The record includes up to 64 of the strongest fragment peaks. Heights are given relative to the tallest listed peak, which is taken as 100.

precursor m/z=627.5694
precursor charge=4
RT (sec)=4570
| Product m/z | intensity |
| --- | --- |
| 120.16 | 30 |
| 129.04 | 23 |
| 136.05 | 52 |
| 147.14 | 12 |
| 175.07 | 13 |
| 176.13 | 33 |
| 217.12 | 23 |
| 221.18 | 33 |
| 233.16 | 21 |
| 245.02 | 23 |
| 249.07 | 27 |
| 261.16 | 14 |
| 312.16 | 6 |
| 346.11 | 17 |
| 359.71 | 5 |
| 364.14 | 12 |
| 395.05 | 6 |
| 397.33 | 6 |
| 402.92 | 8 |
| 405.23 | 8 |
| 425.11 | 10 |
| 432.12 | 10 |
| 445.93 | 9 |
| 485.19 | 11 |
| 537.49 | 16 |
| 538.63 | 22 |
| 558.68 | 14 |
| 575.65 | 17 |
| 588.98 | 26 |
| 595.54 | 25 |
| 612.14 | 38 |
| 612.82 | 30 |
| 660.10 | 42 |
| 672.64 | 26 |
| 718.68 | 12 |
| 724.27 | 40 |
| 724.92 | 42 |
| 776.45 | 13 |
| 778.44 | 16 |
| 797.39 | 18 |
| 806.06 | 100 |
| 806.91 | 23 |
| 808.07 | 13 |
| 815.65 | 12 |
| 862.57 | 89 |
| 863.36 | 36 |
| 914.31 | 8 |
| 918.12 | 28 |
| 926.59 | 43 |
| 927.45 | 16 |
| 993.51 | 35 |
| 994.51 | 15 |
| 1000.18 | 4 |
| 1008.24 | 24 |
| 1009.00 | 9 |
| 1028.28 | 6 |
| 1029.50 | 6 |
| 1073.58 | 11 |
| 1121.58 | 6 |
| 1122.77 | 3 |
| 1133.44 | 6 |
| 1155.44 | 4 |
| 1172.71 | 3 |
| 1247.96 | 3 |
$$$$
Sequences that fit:
1) FTDEYQLYEELGKGAFSVVRR [likely]
2) FTDEYQLYEEIGKGAFSVVRR [long shot]
Fragment assignments (top candidate): 120.16: immonium F | 136.05: immonium Y | 175.07: y(1) | 221.18: a(2) | 249.07: b(2) | 346.11: b(3)-H2O | 359.71: y(10)+++ | 364.14: b(3) | 397.33: y(11)+++ | 538.63: y(10)++ | 575.65: y(15)+++ | 595.54: y(11)++ | 660.10: y(12)++ or b(10)++ | 672.64: y(17)+++ | 724.27: y(13)++ | 778.44: b(20)+++ | 806.06: y(14)++ | 862.57: y(15)++ | 926.59: y(16)++ | 1008.24: y(17)++

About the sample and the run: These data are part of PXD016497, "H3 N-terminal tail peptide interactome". Species: Xenopus laevis. The study asks why the histone variant H3.3, and in particular its serine 31, is required for Xenopus gastrulation. Biotinylated H3.3 N-terminal tail peptides (wild type, S31A, phospho-mimic S31D) were used as baits in pull-downs from interphase or mitotic Xenopus egg extracts to identify proteins attracted or repelled by the S31 change. Conditions of this sample: material: egg extract; extract: biotinylated H3.3 N-terminal tail peptide pull-down, streptavidin beads. Proteins were subjected to digestion with trypsin. MS/MS on Orbitrap Fusion, fragmentation by HCD. Fragment tolerance: 0.5 m/z.